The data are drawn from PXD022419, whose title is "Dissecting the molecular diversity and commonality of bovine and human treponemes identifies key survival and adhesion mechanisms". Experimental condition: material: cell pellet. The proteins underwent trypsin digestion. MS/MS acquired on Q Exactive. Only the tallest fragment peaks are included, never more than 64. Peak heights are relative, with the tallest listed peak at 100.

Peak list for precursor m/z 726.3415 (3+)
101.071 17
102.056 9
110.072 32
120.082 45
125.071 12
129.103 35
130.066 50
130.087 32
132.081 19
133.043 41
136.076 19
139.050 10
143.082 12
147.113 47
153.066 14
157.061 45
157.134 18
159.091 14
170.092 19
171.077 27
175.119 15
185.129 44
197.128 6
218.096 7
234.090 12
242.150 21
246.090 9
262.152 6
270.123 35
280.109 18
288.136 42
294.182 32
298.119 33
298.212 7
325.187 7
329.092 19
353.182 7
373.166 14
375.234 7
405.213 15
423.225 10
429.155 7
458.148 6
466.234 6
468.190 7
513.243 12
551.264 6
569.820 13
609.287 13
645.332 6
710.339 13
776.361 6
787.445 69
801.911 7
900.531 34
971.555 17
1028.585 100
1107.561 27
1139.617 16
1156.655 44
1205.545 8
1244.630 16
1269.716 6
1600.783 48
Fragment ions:
1600.78: y15
147.11: y1
120.08: imm F
288.14: a2
133.04: imm C(cam)
129.10: y1-H2O
298.12: b2-H2O
110.07: imm H
294.18: y2
130.09: y1-NH3
1107.56: y10
101.07: imm Q
1244.63: y11
405.21: y3-H2O
159.09: imm W
609.29: y5
710.34: y6
423.23: y3
102.06: a1
458.15: b3-H2O
Hits:
  EWC[+57.0215]TPGTTHGVQLTADEFK [90%]
Chemical formula: C95H141N25O32S
Mass error: +6.0 ppm
Cleavages seen: 8 of 18
Stretches of unproven order: E1-T4, P5-T8, G10-L13, A15-D16